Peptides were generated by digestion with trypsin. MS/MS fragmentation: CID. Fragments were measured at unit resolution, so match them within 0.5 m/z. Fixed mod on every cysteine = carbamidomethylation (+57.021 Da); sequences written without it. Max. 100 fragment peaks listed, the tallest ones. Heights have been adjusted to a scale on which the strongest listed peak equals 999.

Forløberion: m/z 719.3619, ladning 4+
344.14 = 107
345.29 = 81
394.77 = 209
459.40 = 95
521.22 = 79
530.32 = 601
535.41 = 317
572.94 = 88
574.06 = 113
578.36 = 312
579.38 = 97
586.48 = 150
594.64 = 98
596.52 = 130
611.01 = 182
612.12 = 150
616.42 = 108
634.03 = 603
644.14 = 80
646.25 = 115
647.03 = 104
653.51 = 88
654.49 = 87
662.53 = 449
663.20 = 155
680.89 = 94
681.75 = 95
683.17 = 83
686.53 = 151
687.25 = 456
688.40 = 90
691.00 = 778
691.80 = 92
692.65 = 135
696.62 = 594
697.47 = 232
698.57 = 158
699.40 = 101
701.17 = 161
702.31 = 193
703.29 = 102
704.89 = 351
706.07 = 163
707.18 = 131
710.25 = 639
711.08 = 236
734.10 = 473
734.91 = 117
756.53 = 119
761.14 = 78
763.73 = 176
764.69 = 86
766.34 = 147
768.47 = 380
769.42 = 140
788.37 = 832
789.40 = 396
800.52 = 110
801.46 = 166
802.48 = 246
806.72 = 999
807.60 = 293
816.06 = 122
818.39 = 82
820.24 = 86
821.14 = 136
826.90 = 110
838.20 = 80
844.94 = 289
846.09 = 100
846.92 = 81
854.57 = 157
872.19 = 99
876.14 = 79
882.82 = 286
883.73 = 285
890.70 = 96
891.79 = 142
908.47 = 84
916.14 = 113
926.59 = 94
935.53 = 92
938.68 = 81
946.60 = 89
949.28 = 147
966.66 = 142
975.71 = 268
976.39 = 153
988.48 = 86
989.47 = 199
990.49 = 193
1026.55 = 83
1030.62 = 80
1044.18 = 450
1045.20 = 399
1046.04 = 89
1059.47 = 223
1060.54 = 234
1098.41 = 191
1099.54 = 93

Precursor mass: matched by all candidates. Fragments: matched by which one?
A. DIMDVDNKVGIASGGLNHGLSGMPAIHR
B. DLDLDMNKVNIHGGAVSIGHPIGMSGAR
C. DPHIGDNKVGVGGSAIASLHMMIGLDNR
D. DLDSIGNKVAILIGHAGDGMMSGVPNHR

B: DLDLDMNKVNIHGGAVSIGHPIGMSGAR.

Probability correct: 0.99
Assigned peaks: 344.14 is b3; 521.22 is y5; 535.41 is y17+++; 578.36 is y6; 579.38 is y6 iso1; 644.14 is y20+++; 691.00 is y7; 691.80 is y7 iso1; 704.89 is b12++; 734.10 is y16++; 768.47 is y23+++; 788.37 is y8; 789.40 is y8 iso1; 802.48 is y17++; 806.72 is y24+++; 916.14 is y19++; 1044.18 is b20++ or b9